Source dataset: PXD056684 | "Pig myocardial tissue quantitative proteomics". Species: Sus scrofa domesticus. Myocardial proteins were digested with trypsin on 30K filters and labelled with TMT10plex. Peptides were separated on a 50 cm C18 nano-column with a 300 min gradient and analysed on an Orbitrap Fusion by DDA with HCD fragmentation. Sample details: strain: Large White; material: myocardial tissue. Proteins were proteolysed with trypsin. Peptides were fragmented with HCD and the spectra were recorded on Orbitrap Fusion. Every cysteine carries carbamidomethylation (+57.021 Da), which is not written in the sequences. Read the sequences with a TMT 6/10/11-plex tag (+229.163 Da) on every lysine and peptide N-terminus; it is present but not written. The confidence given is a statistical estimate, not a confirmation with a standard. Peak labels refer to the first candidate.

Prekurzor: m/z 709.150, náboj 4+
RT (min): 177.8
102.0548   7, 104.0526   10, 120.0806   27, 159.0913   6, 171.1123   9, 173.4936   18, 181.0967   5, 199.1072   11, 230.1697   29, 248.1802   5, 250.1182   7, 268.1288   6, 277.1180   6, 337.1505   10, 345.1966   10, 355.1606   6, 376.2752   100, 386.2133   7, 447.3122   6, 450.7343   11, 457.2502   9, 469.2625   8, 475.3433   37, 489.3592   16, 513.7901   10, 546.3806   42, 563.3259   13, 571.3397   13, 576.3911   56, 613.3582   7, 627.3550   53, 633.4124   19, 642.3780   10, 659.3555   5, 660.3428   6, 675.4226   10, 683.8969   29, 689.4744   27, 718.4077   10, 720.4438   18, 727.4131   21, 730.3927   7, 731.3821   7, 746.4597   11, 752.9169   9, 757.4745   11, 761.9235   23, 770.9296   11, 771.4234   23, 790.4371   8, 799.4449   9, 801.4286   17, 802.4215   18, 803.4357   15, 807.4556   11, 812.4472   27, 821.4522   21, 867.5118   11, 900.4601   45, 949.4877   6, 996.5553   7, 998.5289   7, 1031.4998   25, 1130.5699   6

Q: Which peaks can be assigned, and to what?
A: {"y1+ +K": 376.2752, "y2+ +V": 475.3433, "y3+ +T": 576.3911, "y4+ +L": 689.4744, "b1+ +D": 345.1966, "b6++": 457.2502, "b7++ +I": 513.7901, "b8++ +V": 563.3259, "b9++ +Q": 627.3550, "b10++ +I": 683.8969, "b11++ +S": 727.4131, "b12++ +S": 770.9296, "b13++ +T": 821.4522, "b11-H2O++": 718.4077, "b12-H2O++": 761.9235, "b13-H2O++": 812.4472, "b17-H2O++": 998.5289, "internal-TP-CO": 171.1123, "internal-TP-H2O": 181.0967, "internal-TP": 199.1072, "imm(M)": 104.0526, "tag ion": 230.1697}

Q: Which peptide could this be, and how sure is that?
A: DIRPSDIVQISSTPTSSMLTVK (confidence 99%)
Likely interfering peptide: NVQAEEMVEFSSGLK, charge 3, m/z 709.38; its peaks: y2+ 489.3592, y3+ 546.3806, b3+ 571.3397, y4+ 633.4124, b4+ 642.3780, y5+ 720.4438, b5+ 771.4234, y6+ 867.5118, b6+ 900.4601, y7+ 996.5553, b7+ 1031.4998, b8+ 1130.5699